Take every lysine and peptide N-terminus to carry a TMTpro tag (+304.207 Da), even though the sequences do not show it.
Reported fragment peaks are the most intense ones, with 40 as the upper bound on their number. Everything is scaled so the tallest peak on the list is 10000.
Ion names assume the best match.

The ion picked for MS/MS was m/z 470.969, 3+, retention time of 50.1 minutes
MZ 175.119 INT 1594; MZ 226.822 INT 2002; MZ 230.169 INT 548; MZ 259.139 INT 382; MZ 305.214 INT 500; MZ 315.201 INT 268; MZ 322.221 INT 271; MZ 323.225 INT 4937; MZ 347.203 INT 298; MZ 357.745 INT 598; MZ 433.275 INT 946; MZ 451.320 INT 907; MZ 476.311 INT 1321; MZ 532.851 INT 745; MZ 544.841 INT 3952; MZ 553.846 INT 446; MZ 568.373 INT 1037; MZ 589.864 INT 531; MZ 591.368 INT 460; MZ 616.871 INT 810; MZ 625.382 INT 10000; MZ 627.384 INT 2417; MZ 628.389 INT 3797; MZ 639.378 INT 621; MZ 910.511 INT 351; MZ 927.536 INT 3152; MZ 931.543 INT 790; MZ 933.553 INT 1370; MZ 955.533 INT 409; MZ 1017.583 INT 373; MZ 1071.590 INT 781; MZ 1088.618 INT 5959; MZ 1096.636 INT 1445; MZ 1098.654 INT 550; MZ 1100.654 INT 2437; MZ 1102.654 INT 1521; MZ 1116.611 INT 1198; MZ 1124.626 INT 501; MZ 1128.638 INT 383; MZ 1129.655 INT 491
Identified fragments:
y1	175.12
y2-NH3	259.14
tag ion	305.21
y3	347.20
b3^2+	476.31
b4^2+	532.85
b5^2+	568.37
Potential peptides:
  KVDLATR: high, 90%
Modifications: only the fixed ones
Monoisotopic mass: 1409.8851 Da
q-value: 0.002
Order not shown by the fragments: K1-D3

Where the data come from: The peptides result from digestion with trypsin. Spectrometer: Orbitrap Fusion Lumos.